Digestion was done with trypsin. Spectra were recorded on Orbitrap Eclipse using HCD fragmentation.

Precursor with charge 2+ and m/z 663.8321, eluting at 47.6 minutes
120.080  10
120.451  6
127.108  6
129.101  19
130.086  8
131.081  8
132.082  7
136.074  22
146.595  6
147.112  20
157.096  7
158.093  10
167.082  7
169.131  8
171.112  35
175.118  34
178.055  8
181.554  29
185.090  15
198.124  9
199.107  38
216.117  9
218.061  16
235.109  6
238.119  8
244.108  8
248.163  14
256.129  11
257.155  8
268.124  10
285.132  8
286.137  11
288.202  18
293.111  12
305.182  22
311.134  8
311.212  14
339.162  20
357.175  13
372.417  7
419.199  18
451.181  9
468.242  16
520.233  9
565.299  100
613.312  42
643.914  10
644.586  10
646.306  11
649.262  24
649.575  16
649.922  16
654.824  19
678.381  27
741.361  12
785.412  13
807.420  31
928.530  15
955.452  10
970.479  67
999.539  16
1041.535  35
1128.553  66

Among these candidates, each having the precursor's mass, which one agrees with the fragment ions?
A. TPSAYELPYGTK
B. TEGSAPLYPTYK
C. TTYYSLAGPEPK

It is A, TPSAYELPYGTK. Ion matches (b and y): 15 for A, 2 for B and 2 for C.

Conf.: 99%
Labelled peaks: [(129.101, "y1-H2O"), (130.086, "y1-NH3"), (136.074, "imm. Y"), (147.112, "y1"), (157.096, "int(PS-CO)"), (167.082, "int(PS-H2O)"), (171.112, "a2"), (185.090, "int(PS)"), (199.107, "b2"), (235.109, "int(AY)"), (238.119, "int(PSA-H2O)"), (248.163, "y2"), (256.129, "int(PSA)"), (286.137, "b3"), (293.111, "int(YE)"), (305.182, "y3"), (339.162, "b4-H2O"), (357.175, "b4"), (451.181, "int(SAYE)"), (468.242, "y4"), (520.233, "b5"), (565.299, "y5"), (613.312, "y11 2+"), (654.824, "precursor-H2O 2+"), (678.381, "y6"), (807.420, "y7"), (970.479, "y8"), (1041.535, "y9"), (1128.553, "y10")]